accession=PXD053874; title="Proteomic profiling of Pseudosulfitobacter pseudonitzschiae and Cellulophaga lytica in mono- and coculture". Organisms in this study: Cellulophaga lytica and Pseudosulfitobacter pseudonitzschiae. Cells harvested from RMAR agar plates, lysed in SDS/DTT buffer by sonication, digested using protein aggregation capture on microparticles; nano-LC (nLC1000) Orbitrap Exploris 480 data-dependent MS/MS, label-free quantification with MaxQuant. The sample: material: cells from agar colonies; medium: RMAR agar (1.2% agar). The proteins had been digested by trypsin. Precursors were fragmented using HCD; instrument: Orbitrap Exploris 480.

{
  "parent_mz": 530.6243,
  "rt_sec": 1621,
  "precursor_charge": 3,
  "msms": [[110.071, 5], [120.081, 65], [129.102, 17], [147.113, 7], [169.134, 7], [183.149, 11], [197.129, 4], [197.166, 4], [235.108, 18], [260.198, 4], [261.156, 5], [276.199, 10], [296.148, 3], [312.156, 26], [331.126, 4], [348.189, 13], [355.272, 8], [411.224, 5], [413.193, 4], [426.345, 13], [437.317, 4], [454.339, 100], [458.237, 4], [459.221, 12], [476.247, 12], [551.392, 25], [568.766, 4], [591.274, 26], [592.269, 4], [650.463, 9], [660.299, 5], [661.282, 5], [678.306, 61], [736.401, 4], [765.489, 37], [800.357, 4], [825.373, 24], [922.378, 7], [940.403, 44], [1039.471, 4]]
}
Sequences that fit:
* KIIVPVDFSDQSNK [99%]
Mods: none
Chemical formula: C71H116N18O23
Theoretical neutral mass: 1588.8461 Da
Precursor mass error: +3.1 ppm
Share of listed intensity explained: 93%
Organism: Cellulophaga lytica
Observed mass: 1588.851 Da
Ions assigned:
- 147.113: y1
- 261.156: y2
- 348.189: y3
- 476.247: y4
- 591.274: y5
- 678.306: y6
- 825.373: y7
- 413.193: y7++
- 940.403: y8
- 1039.471: y9
- 568.766: y10++
- 355.272: b3
- 454.339: b4
- 551.392: b5
- 276.199: b5++
- 650.463: b6
- 765.489: b7
- 129.102: y1-H2O
- 458.237: y4-H2O
- 459.221: y4-NH3
- 660.299: y6-H2O
- 661.282: y6-NH3
- 169.134: b3-H2O++
- 437.317: b4-NH3
- 426.345: a4
- 197.129: VP internal
- 235.108: FS internal
- 312.156: PVD internal
- 331.126: SDQ internal
- 411.224: VPVD internal
- 120.081: imm(F)